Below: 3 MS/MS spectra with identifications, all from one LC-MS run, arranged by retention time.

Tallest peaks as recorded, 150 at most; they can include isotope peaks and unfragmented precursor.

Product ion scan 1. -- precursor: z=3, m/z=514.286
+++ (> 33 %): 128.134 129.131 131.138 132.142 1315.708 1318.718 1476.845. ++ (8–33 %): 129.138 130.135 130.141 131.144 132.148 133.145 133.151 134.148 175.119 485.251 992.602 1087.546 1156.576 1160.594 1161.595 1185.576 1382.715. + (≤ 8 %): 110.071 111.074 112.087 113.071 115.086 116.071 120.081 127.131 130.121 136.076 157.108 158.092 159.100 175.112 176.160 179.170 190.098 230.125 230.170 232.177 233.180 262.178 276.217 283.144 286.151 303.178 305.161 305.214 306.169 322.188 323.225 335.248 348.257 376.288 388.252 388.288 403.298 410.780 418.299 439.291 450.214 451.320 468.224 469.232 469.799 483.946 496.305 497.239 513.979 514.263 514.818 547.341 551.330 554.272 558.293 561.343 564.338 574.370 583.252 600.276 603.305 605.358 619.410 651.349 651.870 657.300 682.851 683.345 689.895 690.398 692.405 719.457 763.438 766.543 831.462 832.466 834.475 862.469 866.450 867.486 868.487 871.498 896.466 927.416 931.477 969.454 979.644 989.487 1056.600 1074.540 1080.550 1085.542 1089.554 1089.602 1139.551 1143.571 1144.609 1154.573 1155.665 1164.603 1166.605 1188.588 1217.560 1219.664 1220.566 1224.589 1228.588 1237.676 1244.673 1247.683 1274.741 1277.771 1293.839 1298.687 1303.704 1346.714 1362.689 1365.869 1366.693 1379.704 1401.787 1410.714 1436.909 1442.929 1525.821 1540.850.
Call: (tmtpro)-M(ox)K(tmtpro)GDYFR
Est. probability: 0.90
Also possible: n/a
Precursor neutral mass: 1539.836 Da
Order not shown by the fragments: none
Annotated peaks:
| m/z | ion |
|---|---|
| 112.087 | imm R-NH3 |
| 120.081 | imm F |
| 127.131 | reporter ion |
| 128.134 | reporter ion |
| 129.131 | reporter ion |
| 129.138 | reporter ion |
| 130.135 | reporter ion |
| 130.141 | reporter ion |
| 131.138 | reporter ion |
| 131.144 | reporter ion |
| 132.142 | reporter ion |
| 132.148 | reporter ion |
| 133.145 | reporter ion |
| 133.151 | reporter ion |
| 134.148 | reporter ion |
| 136.076 | imm Y |
| 157.108 | y1-H2O+ |
| 158.092 | y1-NH3+ |
| 175.119 | y1+ |
| 305.161 | y2-NH3+ |
| 305.214 | intact tag |
| 322.188 | y2+ |
| 468.224 | y3-NH3+ |
| 485.251 | y3+ |
| 583.252 | y4-NH3+ |
| 600.276 | y4+ |
| 657.300 | y5+ |
| 992.602 | b4-CH4SO+ |
| 1056.600 | b4+ |
| 1089.602 | y6+ |
| 1155.665 | b5-CH4SO+ |
| 1219.664 | b5+ |
| 1540.850 | parent+ |

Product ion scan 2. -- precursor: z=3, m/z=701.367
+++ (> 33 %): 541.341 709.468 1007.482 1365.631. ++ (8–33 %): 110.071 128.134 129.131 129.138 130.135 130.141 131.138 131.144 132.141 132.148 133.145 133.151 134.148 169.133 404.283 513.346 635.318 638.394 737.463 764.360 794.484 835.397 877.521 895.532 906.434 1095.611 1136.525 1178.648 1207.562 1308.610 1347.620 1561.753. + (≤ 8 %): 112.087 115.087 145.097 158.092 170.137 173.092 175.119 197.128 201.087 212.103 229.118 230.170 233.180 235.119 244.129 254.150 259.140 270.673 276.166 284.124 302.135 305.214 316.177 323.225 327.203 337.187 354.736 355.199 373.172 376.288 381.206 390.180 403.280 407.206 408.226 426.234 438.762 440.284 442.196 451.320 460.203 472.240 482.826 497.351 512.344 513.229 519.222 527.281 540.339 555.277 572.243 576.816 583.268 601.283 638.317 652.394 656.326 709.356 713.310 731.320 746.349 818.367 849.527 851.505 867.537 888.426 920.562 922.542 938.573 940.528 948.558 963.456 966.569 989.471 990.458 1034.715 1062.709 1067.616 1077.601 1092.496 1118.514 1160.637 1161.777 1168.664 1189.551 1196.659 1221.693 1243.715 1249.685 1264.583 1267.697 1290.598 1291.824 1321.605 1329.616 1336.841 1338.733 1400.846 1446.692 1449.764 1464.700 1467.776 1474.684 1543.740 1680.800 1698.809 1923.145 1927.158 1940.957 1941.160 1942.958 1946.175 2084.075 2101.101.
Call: (tmtpro)-VHPVGTAETAAEVEMTR
Est. probability: 0.99
Also possible: n/a
Source protein: Glutamate-rich 5 (Erich5, F1M6T7)
Precursor neutral mass: 2101.079 Da
Order not shown by the fragments: V13-E14
Annotated peaks:
| m/z | ion |
|---|---|
| 110.071 | imm H |
| 112.087 | imm R-NH3 |
| 128.134 | reporter ion |
| 129.131 | reporter ion |
| 129.138 | reporter ion |
| 130.135 | reporter ion |
| 130.141 | reporter ion |
| 131.138 | reporter ion |
| 131.144 | reporter ion |
| 132.141 | reporter ion |
| 132.148 | reporter ion |
| 133.145 | reporter ion |
| 133.151 | reporter ion |
| 134.148 | reporter ion |
| 145.097 | internal-TA-CO |
| 158.092 | y1-NH3+ |
| 169.133 | internal-PV-CO |
| 170.137 | internal-PV-CO M+1 |
| 173.092 | internal-TA |
| 175.119 | y1+ |
| 197.128 | internal-PV |
| 201.087 | internal-AE |
| 229.118 | internal-EV |
| 235.119 | internal-HP |
| 244.129 | internal-TAA |
| 254.150 | internal-PVG |
| 259.140 | y2-NH3+ |
| 276.166 | y2+ |
| 284.124 | internal-TAE-H2O |
| 302.135 | internal-TAE |
| 305.214 | intact tag |
| 355.199 | internal-PVGT |
| 373.172 | internal-AETA |
| 376.288 | a1+ |
| 390.180 | y3-NH3+ |
| 404.283 | b1+ |
| 407.206 | y3+ |
| 426.234 | internal-PVGTA |
| 513.346 | a2+ |
| 519.222 | y4-NH3+ |
| 541.341 | b2+ |
| 555.277 | internal-PVGTAE |
| 635.318 | y5+ |
| 638.394 | b3+ |
| 709.468 | a4+ |
| 737.463 | b4+ |
| 746.349 | y6-H2O+ |
| 764.360 | y6+ |
| 794.484 | b5+ |
| 818.367 | y7-NH3+ |
| 835.397 | y7+ |
| 867.537 | a6+ |
| 877.521 | b6-H2O+ |
| 888.426 | y8-H2O+ |
| 895.532 | b6+ |
| 906.434 | y8+ |
| 938.573 | a7+ |
| 948.558 | b7-H2O+ |
| 966.569 | b7+ |
| 989.471 | y9-H2O+ |
| 990.458 | y9-NH3+ |
| 1007.482 | y9+ |
| 1067.616 | a8+ |
| 1077.601 | b8-H2O+ |
| 1095.611 | b8+ |
| 1118.514 | y10-H2O+ |
| 1136.525 | y10+ |
| 1168.664 | a9+ |
| 1178.648 | b9-H2O+ |
| 1189.551 | y11-H2O+ |
| 1196.659 | b9+ |
| 1207.562 | y11+ |
| 1249.685 | b10-H2O+ |
| 1267.697 | b10+ |
| 1290.598 | y12-H2O+ |
| 1308.610 | y12+ |
| 1338.733 | b11+ |
| 1347.620 | y13-H2O+ |
| 1365.631 | y13+ |
| 1446.692 | y14-H2O+ |
| 1449.764 | b12-H2O+ |
| 1464.700 | y14+ |
| 1467.776 | b12+ |
| 1543.740 | y15-H2O+ |
| 1561.753 | y15+ |
| 1680.800 | y16-H2O+ |
| 1698.809 | y16+ |

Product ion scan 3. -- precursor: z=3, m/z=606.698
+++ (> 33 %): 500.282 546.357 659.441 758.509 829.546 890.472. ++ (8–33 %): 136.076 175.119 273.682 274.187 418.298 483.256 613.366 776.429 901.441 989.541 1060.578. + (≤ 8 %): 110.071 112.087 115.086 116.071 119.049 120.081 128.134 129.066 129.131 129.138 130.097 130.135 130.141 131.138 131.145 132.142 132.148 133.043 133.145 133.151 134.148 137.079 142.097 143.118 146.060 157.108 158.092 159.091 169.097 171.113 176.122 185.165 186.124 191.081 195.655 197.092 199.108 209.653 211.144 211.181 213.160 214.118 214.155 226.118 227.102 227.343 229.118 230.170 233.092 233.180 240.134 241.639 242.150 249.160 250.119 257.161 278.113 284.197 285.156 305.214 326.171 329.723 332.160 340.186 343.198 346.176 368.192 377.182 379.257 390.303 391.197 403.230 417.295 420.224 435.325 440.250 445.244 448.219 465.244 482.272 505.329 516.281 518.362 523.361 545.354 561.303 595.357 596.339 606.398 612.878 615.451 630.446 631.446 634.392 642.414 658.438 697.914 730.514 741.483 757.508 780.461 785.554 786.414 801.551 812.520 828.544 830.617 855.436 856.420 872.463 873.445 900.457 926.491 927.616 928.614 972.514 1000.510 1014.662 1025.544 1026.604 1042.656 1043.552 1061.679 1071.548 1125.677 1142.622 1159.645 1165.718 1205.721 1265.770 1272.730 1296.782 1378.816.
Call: (tmtpro)-IQLVAVNYIPEVR
Est. probability: 0.99
Also possible: n/a
Source protein: Dynactin subunit 4 (Dctn4, Q9QUR2)
Precursor neutral mass: 1817.072 Da
Order not shown by the fragments: none
Annotated peaks:
| m/z | ion |
|---|---|
| 112.087 | imm R-NH3 |
| 128.134 | reporter ion |
| 129.131 | reporter ion |
| 129.138 | reporter ion |
| 130.135 | reporter ion |
| 130.141 | reporter ion |
| 131.138 | reporter ion |
| 131.145 | reporter ion |
| 132.142 | reporter ion |
| 132.148 | reporter ion |
| 133.145 | reporter ion |
| 133.151 | reporter ion |
| 134.148 | reporter ion |
| 136.076 | imm Y |
| 137.079 | imm Y M+1 |
| 143.118 | internal-VA-CO |
| 157.108 | y1-H2O+ |
| 158.092 | y1-NH3+ |
| 171.113 | internal-VA |
| 175.119 | y1+ |
| 176.122 | y1+ M+1 |
| 185.165 | internal-LV-CO |
| 186.124 | internal-VN-CO |
| 199.108 | internal-PE-CO |
| 211.144 | internal-IP |
| 213.160 | internal-LV |
| 214.118 | internal-VN |
| 214.155 | internal-QL-CO |
| 227.102 | internal-PE |
| 229.118 | internal-EV |
| 241.639 | y4-H2O++ |
| 242.150 | internal-QL |
| 250.119 | internal-NY-CO |
| 257.161 | y2-NH3+ |
| 274.187 | y2+ |
| 278.113 | internal-NY |
| 284.197 | internal-LVA |
| 285.156 | internal-AVN |
| 305.214 | intact tag |
| 326.171 | internal-PEV |
| 340.186 | internal-IPE |
| 377.182 | internal-VNY |
| 390.303 | a1+ |
| 391.197 | internal-NYI |
| 403.230 | y3+ |
| 418.298 | b1+ |
| 448.219 | internal-AVNY |
| 482.272 | y4-H2O+ |
| 483.256 | y4-NH3+ |
| 500.282 | y4+ |
| 518.362 | a2+ |
| 546.357 | b2+ |
| 595.357 | y5-H2O+ |
| 596.339 | y5-NH3+ |
| 613.366 | y5+ |
| 631.446 | a3+ |
| 642.414 | b3-NH3+ |
| 659.441 | b3+ |
| 730.514 | a4+ |
| 741.483 | b4-NH3+ |
| 758.509 | b4+ |
| 776.429 | y6+ |
| 801.551 | a5+ |
| 812.520 | b5-NH3+ |
| 829.546 | b5+ |
| 872.463 | y7-H2O+ |
| 873.445 | y7-NH3+ |
| 890.472 | y7+ |
| 928.614 | b6+ |
| 972.514 | y8-NH3+ |
| 989.541 | y8+ |
| 1014.662 | a7+ |
| 1042.656 | b7+ |
| 1043.552 | y9-NH3+ |
| 1060.578 | y9+ |
| 1142.622 | y10-NH3+ |
| 1159.645 | y10+ |
| 1205.721 | b8+ |
| 1272.730 | y11+ |

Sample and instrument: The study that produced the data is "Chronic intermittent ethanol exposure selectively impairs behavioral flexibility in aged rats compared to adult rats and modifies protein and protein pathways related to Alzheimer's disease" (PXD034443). Origin (species): Rattus norvegicus. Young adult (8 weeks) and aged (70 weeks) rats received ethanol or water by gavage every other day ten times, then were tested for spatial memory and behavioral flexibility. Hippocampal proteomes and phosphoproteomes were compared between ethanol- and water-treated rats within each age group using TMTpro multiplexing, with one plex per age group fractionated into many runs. The sample: material: hippocampus; time: aged (70 weeks old at start); tmt mix: ethanol gavage and water gavage rats; fraction: 15. Proteolysis was carried out with trypsin. Spectrometer: Q Exactive HF.